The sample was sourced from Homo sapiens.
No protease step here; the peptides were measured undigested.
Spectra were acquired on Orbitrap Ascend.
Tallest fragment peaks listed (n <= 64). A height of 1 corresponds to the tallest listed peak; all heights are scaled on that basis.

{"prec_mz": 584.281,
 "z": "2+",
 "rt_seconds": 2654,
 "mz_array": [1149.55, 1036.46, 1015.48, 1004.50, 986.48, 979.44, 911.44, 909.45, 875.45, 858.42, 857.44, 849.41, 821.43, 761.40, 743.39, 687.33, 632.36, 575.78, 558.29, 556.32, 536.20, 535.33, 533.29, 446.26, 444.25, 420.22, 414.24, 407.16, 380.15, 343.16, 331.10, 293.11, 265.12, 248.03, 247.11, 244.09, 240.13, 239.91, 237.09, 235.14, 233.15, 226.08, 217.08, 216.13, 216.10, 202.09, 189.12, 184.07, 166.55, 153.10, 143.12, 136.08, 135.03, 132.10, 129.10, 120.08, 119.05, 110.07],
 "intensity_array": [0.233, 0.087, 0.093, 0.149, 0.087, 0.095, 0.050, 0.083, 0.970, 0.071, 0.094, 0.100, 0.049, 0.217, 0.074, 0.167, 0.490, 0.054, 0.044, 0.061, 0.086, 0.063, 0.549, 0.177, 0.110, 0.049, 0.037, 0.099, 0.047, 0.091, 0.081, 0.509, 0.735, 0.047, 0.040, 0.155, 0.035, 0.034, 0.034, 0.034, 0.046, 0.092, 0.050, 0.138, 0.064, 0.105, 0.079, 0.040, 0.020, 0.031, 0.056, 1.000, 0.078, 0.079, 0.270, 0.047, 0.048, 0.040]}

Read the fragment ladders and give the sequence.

The precursor at m/z 584.281, charge 2+, has a neutral mass of 1166.547 Da.

Stepping through the y ions from the C-terminus, beginning from water plus a proton (19.018):
y1 132.10: +113.08 = L/I
y2 189.12: +57.02 = G
y4 446.26: +257.14 = perhaps E + K, or R + T (order unknown)
y5 533.29: +87.03 = S
y6 632.36: +99.07 = V
y7 761.40: +129.04 = E
y8 875.45: +114.05 = N
y9 1004.50: +129.05 = E
Whole peptide (MH+) minus the last y ion: 163.05 = Y

b series, read from the N-terminus, starting from a proton (1.007):
b2 293.11: +292.10 = perhaps E + Y (order unknown)
b3 407.16: +114.05 = N
b4 536.20: +129.04 = E
b ion 979.44: +443.24 = residues left unassigned
b ion 1036.46: +57.02 = G
Last b ion to whole peptide (MH+, less water): 113.08 = L/I

Putting the steps together: YENEVS{257.14}GL. This is not a full sequence. L stands for leucine or isoleucine, which have the same mass.

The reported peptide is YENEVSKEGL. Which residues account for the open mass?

257.14 Da is KE, whose residues add up to 257.138.
Its calculated mass is 1166.546 Da, and the precursor gives 1166.547.

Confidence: 0.99
Peak annotations: 132.10 y1 | 136.08 immonium Y | 189.12 y2 | 216.10 int EN-28 | 216.13 int SK | 226.08 int EN-18 | 244.09 int EN | 265.12 a2 | 293.11 b2 | 343.16 int NEV | 407.16 b3 | 444.25 int EVSK | 446.26 y4 | 533.29 y5 | 536.20 b4 | 632.36 y6 | 743.39 y7-18 | 761.40 y7 | 857.44 y8-18 | 858.42 y8-17 | 875.45 y8 | 979.44 b8 | 986.48 y9-18 | 1004.50 y9 | 1036.46 b9